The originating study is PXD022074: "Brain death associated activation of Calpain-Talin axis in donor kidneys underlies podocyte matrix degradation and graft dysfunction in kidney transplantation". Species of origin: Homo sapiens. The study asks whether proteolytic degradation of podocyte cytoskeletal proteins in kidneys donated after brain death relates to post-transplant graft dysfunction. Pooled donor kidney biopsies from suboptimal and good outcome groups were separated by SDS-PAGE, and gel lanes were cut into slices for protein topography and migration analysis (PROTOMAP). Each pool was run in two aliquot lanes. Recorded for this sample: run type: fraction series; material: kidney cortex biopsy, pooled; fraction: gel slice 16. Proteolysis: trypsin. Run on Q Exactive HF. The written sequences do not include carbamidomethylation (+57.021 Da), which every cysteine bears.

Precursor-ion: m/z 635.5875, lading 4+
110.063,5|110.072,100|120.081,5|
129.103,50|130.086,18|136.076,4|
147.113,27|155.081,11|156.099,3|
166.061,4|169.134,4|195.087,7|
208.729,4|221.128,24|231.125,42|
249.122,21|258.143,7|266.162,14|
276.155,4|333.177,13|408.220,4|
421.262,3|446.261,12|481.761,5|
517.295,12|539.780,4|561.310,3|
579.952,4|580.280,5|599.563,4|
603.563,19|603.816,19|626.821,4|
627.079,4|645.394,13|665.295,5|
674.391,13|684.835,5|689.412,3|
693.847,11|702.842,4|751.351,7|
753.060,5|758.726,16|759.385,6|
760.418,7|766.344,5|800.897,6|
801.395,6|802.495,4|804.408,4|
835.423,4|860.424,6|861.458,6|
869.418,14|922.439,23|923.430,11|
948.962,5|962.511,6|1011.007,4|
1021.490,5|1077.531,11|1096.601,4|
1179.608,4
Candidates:
  KHGPVGLLHVDAHTDTTDKALGEK (99%)
Calculated mass: 2538.3190 Da; Precursor error: +0.7 ppm; Bond coverage: 18 of 23; Species: Homo sapiens
Fragment assignments: 147.113 [y1], 276.155 [y2], 333.177 [y3], 446.261 [y4], 517.295 [y5], 645.394 [y6], 760.418 [y7], 861.458 [y8], 962.511 [y9], 481.761 [y9++], 1077.531 [y10], 693.847 [y13++], 751.351 [y14++], 800.897 [y15++], 869.418 [y16++], 579.952 [y16+++], 1011.007 [y19++], 758.726 [y22+++], 804.408 [y23+++], 603.563 [y23++++], 266.162 [b2], 689.412 [b7], 802.495 [b8], 129.103 [y1-H2O], 130.086 [y1-NH3], 258.143 [y2-H2O], 684.835 [y13-H2O++], 860.424 [y16-H2O++], 155.081 [int(GP)], 195.087 [int(HG)], 110.072 [immonium H], 603.816 [y23++++ isotope], 801.395 [y15++ isotope]